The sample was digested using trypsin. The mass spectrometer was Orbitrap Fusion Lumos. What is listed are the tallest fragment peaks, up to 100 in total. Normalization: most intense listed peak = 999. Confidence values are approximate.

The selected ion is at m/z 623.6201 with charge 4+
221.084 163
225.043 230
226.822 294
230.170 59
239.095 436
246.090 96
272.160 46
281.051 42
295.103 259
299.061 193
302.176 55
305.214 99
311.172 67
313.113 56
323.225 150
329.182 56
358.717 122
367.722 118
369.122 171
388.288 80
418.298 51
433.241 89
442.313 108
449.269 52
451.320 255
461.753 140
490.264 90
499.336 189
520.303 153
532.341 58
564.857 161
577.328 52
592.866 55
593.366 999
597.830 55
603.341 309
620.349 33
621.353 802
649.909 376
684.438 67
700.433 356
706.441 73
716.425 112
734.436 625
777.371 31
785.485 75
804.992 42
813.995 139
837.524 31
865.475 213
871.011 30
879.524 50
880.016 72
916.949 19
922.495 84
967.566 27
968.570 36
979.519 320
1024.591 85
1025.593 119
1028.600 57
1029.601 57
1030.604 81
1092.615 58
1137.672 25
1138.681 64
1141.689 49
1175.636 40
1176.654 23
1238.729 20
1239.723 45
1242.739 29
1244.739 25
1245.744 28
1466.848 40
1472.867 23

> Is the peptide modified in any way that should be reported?
Yes, it has a TMTpro tag on the N-terminus, a TMTpro tag on K15 and a TMTpro tag on K16.

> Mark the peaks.
451.32 (y1 +K[TMTpro]); 442.31 (y2²⁺ +K[TMTpro]); 499.34 (y3²⁺ +N); 564.86 (y4²⁺ +M); 593.37 (y5²⁺ +G); 649.91 (y6²⁺ +L); 700.43 (y7²⁺ +T); 785.49 (y9²⁺ +GL); 814.00 (y10²⁺ +G); 879.52 (y11²⁺ +M); 449.27 (b2 +[TMTpro]-SG); 520.30 (b3 +A); 621.35 (b4 +T); 734.44 (b5 +I); 865.48 (b6 +M); 922.50 (b7 +G); 979.52 (b8 +G); 804.99 (y10-H2O²⁺); 603.34 (b4-H2O); 716.43 (b5-H2O); 1175.64 (b10-H2O); 706.44 (a5); 246.09 (internal MN); 272.16 (internal GLT); 329.18 (internal GGLT); 305.21 (whole tag)

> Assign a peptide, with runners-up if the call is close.
* [TMTpro]-SGATIMGGLTLGMNK[TMTpro]K[TMTpro] 99%

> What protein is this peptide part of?
Undecaprenyl-diphosphatase (uppP, P60936), residues 157 to 172.

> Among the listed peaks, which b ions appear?
b2, b3, b4, b5, b6, b7 and b8.

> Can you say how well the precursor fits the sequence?
Against the calculated m/z of 623.6194, the error is +1.2 ppm.

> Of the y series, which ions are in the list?
y1, y2, y3, y4, y5, y6, y7, y9, y10 and y11.